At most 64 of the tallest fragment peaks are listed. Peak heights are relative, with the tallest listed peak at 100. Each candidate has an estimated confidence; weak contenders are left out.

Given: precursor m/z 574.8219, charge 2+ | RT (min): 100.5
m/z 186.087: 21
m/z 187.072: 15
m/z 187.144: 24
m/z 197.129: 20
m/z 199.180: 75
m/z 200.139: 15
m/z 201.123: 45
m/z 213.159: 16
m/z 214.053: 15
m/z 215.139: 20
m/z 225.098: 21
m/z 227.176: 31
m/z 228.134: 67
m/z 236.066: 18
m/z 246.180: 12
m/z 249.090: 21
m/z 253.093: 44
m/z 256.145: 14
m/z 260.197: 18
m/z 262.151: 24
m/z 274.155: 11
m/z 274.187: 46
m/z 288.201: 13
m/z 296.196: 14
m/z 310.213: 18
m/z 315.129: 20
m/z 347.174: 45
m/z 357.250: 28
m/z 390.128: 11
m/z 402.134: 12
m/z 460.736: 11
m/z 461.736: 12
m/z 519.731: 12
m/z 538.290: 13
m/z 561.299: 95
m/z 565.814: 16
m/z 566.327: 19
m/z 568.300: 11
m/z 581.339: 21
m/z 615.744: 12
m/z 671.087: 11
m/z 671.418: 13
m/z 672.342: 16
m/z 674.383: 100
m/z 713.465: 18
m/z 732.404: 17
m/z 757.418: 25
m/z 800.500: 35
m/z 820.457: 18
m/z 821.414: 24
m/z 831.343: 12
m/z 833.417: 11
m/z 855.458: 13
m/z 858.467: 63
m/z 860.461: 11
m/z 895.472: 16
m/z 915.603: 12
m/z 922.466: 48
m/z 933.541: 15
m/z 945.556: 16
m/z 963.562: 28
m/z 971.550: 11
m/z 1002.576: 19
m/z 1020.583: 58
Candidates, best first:
1. LLTM(ox)LGTEVR | confident, 99%
Modifications: oxidation on M4 | Molecular formula: C49H89N13O16S | Calculated mass: 1147.6271 Da | Mass error: +1.9 ppm | Intensity explained: 35% | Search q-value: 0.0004 | Source protein: Chlorophyllide reductase, BchY subunit (bchY, Q8KBG1) | Taxon: Chlorobaculum tepidum | Residues the ladder does not order: G6-E8, V9-R10
Identified fragments: a2 = 199.180; b2 = 227.176; y2 = 274.187; b3-H2O = 310.213; y8++ = 461.736; y5 = 561.299; p-H2O++ = 565.814; y6 = 674.383; y7-CH4SO = 757.418; y7 = 821.414; y8-CH4SO = 858.467; y8 = 922.466; y9-CH4SO = 971.550

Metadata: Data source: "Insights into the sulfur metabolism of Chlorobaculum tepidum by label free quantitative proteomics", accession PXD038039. The sample analysed here came from Chlorobaculum tepidum TLS. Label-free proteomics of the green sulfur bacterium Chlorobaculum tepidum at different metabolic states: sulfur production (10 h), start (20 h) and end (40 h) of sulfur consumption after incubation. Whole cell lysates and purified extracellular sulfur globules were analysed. Experimental condition: material: whole cell lysate; time: 40 hours post incubation. Proteins were digested with trypsin. The technique used to fragment the peptides was HCD.